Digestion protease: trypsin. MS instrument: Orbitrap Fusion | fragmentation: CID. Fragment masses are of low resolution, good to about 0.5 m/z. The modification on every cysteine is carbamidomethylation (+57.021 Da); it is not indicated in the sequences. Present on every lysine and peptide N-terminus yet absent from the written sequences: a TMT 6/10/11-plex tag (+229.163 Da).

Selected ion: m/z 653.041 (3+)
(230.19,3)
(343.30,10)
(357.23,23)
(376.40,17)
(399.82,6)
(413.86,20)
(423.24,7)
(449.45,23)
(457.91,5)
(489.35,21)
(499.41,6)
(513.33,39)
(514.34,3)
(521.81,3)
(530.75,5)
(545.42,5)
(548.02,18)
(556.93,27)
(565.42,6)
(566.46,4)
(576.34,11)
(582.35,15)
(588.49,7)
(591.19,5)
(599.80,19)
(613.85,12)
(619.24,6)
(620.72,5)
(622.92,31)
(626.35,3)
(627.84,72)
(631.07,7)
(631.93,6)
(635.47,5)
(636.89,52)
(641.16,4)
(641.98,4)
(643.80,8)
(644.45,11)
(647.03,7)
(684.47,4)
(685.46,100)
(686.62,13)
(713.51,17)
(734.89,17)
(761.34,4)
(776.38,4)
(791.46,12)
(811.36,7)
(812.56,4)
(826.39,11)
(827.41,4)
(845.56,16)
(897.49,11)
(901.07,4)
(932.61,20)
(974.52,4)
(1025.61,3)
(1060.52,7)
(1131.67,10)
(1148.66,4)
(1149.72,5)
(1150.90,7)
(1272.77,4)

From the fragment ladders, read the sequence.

Neutral mass 1956.101 Da (precursor m/z 653.041, 3+).

y series (read from the C-terminus; start 19.018, water plus a proton):
y1 376.40: +357.38 = K(+229.16)
y2 489.35: +112.95 = L/I
y3 588.49: +99.14 = V
y4 685.46: +96.97 = P
y5 845.56: +160.10 = C(+57.02)
y6 932.61: +87.05 = S
y7 1060.52: +127.91 = Q
y8 1131.67: +71.15 = A
From the final y ion to the full peptide (MH+): 825.44 = a gap, left open

The b ions, taken from the N-terminus, build up from a proton (1.007):
b(n) 576.34: +575.33 = a gap that fits C(+57.02) + W, after taking off the terminal +229.16 (order open)
b(n) 713.51: +137.17 = H
b(n) 826.39: +112.88 = L/I
b(n) 897.49: +71.10 = A
b(n) 1025.61: +128.12 = Q
b(n) 1272.77: +247.16 = a gap that fits C(+57.02) + S (order open)

Result: [575.33 Da]HLAQSCPVLK, incomplete where a mass is shown. Leu and Ile weigh the same, so both are written L.

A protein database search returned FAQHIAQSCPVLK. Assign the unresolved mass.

575.33: (tmt)-FAQ, 575.327 by calculation
Total: 1956.102 Da calculated, 1956.101 Da from the precursor.

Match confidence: very high, 99%
Peak annotations:
* 343.30 = y4^2
* 357.23 = b4^2
* 376.40 = y1
* 413.86 = b5^2
* 423.24 = y5^2
* 449.45 = b6^2
* 489.35 = y2
* 513.33 = b7^2
* 530.75 = y7^2
* 548.02 = b8-H2O^2
* 556.93 = b8^2
* 576.34 = b3
* 588.49 = y3
* 613.85 = y9-H2O^2
* 622.92 = y9^2
* 627.84 = b9-H2O^2
* 636.89 = b9^2
* 685.46 = y4
* 686.62 = y4+i
* 713.51 = b4
* 734.89 = b11^2
* 826.39 = b5
* 827.41 = b5+i
* 845.56 = y5
* 897.49 = b6
* 932.61 = y6
* 1025.61 = b7
* 1060.52 = y7
* 1131.67 = y8
* 1272.77 = b9